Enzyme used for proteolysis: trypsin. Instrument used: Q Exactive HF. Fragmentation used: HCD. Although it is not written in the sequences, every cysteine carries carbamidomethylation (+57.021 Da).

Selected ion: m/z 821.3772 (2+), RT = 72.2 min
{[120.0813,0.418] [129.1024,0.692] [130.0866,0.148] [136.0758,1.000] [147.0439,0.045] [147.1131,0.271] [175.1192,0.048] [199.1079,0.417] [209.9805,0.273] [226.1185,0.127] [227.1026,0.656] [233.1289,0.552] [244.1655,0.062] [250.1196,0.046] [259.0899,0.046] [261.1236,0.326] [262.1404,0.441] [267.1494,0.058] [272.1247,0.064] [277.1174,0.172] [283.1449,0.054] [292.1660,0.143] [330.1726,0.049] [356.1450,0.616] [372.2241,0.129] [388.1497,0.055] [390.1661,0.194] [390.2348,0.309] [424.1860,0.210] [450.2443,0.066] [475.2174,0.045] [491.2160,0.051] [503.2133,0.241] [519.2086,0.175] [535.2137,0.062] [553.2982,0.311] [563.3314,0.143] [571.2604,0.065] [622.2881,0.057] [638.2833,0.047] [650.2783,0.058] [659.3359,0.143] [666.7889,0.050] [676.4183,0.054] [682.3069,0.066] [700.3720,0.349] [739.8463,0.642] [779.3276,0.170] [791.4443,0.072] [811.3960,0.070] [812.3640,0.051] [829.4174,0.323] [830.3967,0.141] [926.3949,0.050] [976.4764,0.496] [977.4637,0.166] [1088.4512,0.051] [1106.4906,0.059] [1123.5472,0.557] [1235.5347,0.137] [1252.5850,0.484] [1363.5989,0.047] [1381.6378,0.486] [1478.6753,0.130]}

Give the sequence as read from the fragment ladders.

Charge 2+ and m/z 821.3772 put the neutral mass of the precursor at 1640.740 Da.

y-ion series, C-terminus onward, starting at 19.018 (water plus a proton):
y1 147.1131: +128.0953 = K
y2 262.1404: +115.0273 = D
y3 390.2348: +128.0944 = K
y4 553.2982: +163.0634 = Y
y5 700.3720: +147.0738 = F
y6 829.4174: +129.0454 = E
y7 976.4764: +147.0590 = F
y8 1123.5472: +147.0708 = F
y9 1252.5850: +129.0378 = E
y10 1381.6378: +129.0528 = E
y11 1478.6753: +97.0375 = P
End of the y ladder to MH+: 163.07 = Y

The b-ion series, read from the N-terminus, with a start of 1.007 (one proton):
b2 261.1236: +260.1163 = perhaps L/I + M(+15.99), or P + Y (order unknown)
b3 390.1661: +129.0425 = E
b4 519.2086: +129.0425 = E

Result: YPEEFFEFYKDK, 1640.740 Da (calculated).

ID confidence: 0.99
What each peak is: 147.1131 is y1+, 262.1404 is y2+, 390.2348 is y3+, 553.2982 is y4+, 700.3720 is y5+, 829.4174 is y6+, 976.4764 is y7+, 1123.5472 is y8+, 1252.5850 is y9+, 1381.6378 is y10+, 1478.6753 is y11+, 739.8463 is y11++, 261.1236 is b2+, 390.1661 is b3+, 519.2086 is b4+, 129.1024 is y1-H2O+, 130.0866 is y1-NH3+, 372.2241 is y3-H2O+, 811.3960 is y6-H2O+, 1363.5989 is b10-NH3+, 233.1289 is a2+, 491.2160 is a4+, 199.1079 is int. PE-CO, 227.1026 is int. PE, 277.1174 is int. EF, 292.1660 is int. YK, 356.1450 is int. PEE, 424.1860 is int. EFF, 503.2133 is int. PEEF, 650.2783 is int. PEEFF, 779.3276 is int. PEEFFE, 120.0813 is immonium F, 136.0758 is immonium Y